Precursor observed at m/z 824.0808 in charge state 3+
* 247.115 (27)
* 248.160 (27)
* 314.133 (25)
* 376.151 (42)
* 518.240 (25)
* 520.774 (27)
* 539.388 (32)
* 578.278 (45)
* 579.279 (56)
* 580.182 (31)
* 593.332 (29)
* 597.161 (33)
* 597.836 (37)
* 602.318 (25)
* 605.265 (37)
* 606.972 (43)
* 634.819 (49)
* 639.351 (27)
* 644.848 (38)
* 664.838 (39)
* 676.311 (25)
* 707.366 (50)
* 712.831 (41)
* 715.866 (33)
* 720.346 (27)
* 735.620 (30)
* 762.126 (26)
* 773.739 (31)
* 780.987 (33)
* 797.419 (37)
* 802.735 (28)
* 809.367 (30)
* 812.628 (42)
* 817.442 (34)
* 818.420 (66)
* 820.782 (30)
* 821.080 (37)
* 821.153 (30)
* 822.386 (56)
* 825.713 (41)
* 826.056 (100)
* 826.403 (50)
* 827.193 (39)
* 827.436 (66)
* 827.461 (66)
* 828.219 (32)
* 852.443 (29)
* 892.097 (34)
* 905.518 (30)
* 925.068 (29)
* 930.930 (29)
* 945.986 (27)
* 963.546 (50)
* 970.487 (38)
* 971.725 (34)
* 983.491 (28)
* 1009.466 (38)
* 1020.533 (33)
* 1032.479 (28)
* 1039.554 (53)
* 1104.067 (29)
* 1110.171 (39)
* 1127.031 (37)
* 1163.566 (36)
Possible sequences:
#1 KEAGVTAGLPDYIN[Deamidated]GWGFM[Oxidation]VVTK - probable, 85%
Elemental formula: C113H172N26O34S | Theoretical neutral mass: 2469.2250 Da | Mass error: -1.8 ppm | Explained intensity: 22% | Cleavages seen: 9 of 22
Annotated peaks:
248.16	y2
376.15	internal PDY
578.28	y10++
593.33	y5
634.82	y11++
639.35	b7-H2O
715.87	b14++
797.42	y7
822.39	y14++
827.46	b9
930.93	b18-NH3++
983.49	y8
1039.55	b11

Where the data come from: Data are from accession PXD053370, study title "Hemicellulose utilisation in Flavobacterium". The analysed material came from Flavobacterium sp. F52. Sample conditions: strain: DSM2064 (UW101); material: whole cells; medium: minimal A medium with xyloglucan. Proteins were proteolysed with trypsin. These spectra were measured on Orbitrap Fusion.